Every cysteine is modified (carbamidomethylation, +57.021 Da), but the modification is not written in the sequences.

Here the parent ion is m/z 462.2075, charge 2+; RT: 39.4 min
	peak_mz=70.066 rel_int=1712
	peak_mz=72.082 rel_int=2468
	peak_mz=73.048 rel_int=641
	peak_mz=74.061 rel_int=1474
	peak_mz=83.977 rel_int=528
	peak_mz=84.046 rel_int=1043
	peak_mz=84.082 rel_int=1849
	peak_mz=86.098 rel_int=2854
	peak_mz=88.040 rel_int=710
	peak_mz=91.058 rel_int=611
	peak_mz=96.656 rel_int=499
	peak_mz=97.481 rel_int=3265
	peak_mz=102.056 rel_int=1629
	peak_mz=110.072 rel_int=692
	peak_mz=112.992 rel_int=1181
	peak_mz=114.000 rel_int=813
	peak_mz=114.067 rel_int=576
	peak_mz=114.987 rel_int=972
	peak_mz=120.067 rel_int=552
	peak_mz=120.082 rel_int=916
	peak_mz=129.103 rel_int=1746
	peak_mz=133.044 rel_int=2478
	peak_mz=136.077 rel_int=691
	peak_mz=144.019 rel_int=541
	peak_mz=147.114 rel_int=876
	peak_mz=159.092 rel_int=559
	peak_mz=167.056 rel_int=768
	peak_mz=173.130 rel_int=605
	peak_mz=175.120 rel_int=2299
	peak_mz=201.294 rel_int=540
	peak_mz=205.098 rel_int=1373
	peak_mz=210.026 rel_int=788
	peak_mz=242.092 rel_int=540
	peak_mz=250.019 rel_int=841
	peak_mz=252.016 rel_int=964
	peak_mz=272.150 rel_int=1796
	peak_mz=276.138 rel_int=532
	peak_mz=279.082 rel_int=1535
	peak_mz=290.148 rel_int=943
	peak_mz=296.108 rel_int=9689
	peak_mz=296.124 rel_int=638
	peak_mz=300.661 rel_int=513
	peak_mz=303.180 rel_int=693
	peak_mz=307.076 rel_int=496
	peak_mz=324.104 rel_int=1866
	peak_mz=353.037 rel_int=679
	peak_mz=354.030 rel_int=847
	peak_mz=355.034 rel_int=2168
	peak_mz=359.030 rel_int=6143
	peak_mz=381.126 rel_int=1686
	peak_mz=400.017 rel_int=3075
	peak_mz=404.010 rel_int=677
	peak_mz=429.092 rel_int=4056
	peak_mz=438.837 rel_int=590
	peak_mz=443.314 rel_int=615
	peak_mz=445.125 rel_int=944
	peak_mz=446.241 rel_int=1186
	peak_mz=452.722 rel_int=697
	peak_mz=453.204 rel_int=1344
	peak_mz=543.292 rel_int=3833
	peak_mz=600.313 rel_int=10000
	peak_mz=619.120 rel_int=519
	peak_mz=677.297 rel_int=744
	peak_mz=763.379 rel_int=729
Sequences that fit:
1. CYGPGVDR: very strong
Molecular formula: C38H58N12O13S
Precursor error: +4.1 ppm
Matched intensity: 44%
Cleavages seen: 6 of 7
Peak labels: {"70.066": "imm P", "72.082": "imm V", "88.040": "imm D", "133.044": "a1", "136.077": "imm Y", "175.120": "y1", "272.150": "y5++", "290.148": "y2", "296.108": "a2", "300.661": "y6++", "324.104": "b2", "381.126": "b3", "446.241": "y4", "453.204": "p-H2O++", "543.292": "y5", "600.313": "y6", "763.379": "y7"}

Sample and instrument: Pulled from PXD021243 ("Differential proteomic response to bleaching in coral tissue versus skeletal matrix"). Protein digestion was performed with trypsin. MS/MS on Q Exactive, fragmentation by HCD.